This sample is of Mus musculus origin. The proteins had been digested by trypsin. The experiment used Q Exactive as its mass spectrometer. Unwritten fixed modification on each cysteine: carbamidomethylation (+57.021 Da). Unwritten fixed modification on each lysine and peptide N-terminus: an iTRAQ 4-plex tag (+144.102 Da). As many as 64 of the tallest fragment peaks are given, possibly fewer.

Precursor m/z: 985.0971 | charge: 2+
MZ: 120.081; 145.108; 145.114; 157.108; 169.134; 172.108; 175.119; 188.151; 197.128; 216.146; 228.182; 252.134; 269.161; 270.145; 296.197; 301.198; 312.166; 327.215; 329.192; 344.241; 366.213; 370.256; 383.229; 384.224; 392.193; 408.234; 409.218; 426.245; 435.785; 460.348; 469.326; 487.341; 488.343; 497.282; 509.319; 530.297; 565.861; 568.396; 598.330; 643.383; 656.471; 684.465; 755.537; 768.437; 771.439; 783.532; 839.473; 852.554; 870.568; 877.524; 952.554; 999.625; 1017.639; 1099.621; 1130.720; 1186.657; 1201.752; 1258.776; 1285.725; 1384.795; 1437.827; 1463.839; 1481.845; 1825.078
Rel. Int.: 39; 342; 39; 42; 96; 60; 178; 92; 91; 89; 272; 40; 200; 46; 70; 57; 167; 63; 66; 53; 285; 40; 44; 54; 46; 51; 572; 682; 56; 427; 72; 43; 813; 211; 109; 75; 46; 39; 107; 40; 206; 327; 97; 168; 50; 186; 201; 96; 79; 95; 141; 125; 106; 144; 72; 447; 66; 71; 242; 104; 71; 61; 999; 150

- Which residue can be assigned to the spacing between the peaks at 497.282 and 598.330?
  They sit 101.048 apart, and that matches threonine (T) (residue mass 101.048).

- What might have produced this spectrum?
  AKPVVSFIAGITAPPGR - 0.99

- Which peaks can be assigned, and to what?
  120.081 imm(F) | 145.108 tag ion | 157.108 y1-H2O | 169.134 internal PV-CO | 175.119 y1 | 188.151 a1 | 197.128 internal PV | 216.146 b1 | 252.134 internal PPG | 270.145 internal TAP | 296.197 internal PVV | 312.166 y3-NH3 | 329.192 y3 | 370.256 internal KP | 383.229 internal PVVS | 408.234 y4-H2O | 409.218 y4-NH3 | 426.245 y4 | 460.348 a2 | 469.326 internal KPV | 488.343 b2 | 497.282 y5 | 530.297 internal PVVSF | 565.861 b8++ | 568.396 internal KPVV | 598.330 y6 | 643.383 internal PVVSFI | 656.471 a4 | 684.465 b4 | 755.537 a5 | 768.437 y8 | 783.532 b5 | 839.473 y9 | 852.554 b6-H2O | 870.568 b6 | 877.524 y16++ | 952.554 y10 | 999.625 b7-H2O | 1017.639 b7 | 1099.621 y11 | 1130.720 b8 | 1186.657 y12 | 1201.752 b9 | 1258.776 b10 | 1285.725 y13 | 1384.795 y14 | 1463.839 y15-H2O | 1481.845 y15

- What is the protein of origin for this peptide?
  Succinate--CoA ligase [ADP/GDP-forming] subunit alpha, mitochondrial (Suclg1, Q9WUM5), residues 279 to 295.

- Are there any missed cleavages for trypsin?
  No, none.